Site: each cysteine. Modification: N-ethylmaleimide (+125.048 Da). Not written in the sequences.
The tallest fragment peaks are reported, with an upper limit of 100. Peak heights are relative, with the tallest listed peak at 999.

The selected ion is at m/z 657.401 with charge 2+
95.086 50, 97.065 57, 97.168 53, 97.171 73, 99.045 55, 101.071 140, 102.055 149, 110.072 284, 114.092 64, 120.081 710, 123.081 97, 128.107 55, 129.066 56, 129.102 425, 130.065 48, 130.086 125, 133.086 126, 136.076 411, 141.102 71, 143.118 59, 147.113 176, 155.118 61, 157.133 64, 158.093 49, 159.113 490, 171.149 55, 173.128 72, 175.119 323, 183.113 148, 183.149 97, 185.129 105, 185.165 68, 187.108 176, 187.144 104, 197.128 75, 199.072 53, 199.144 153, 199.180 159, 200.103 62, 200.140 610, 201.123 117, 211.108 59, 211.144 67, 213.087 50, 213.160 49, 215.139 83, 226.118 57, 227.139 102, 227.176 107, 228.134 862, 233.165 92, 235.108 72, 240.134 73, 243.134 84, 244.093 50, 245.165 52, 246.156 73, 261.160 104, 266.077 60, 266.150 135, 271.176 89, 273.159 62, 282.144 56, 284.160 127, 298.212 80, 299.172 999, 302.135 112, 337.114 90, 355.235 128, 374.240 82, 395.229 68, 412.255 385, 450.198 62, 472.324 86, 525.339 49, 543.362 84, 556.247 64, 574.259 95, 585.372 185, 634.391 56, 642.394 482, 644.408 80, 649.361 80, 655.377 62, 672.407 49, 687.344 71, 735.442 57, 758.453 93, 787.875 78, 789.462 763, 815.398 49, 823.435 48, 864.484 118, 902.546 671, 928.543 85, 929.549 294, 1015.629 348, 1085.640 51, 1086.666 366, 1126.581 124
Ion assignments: 175.119 -> y1+ | 585.372 -> y5+ | 642.394 -> y6+ | 789.462 -> y7+ | 902.546 -> y8+ | 1015.629 -> y9+ | 1086.666 -> y10+ | 228.134 -> b2+ | 299.172 -> b3+ | 412.255 -> b4+ | 525.339 -> b5+ | 672.407 -> b6+ | 158.093 -> y1-NH3+ | 211.108 -> b2-NH3+ | 282.144 -> b3-NH3+ | 655.377 -> b6-NH3+ | 200.140 -> a2+ | 271.176 -> a3+ | 644.408 -> a6+ | 157.133 -> int LA-CO | 173.128 -> int SI-CO | 183.113 -> int SI-H2O | 185.129 -> int LA | 199.180 -> int II-CO | 201.123 -> int SI | 227.176 -> int II | 233.165 -> int IF-CO | 261.160 -> int IF | 298.212 -> int LAI | 120.081 -> Imm-F
Peptide: NLAIIFGPSIIR, 99%
Mods: none
Chemical formula: C62H104N16O15
Intensity explained: 53%
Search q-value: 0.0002
Stretches of unproven order: N1-L2, P8-I11

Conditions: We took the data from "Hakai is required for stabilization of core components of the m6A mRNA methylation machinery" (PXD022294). The sample derives from Drosophila melanogaster. Digest: trypsin. Fragmentation by HCD; spectra measured on Q Exactive Plus.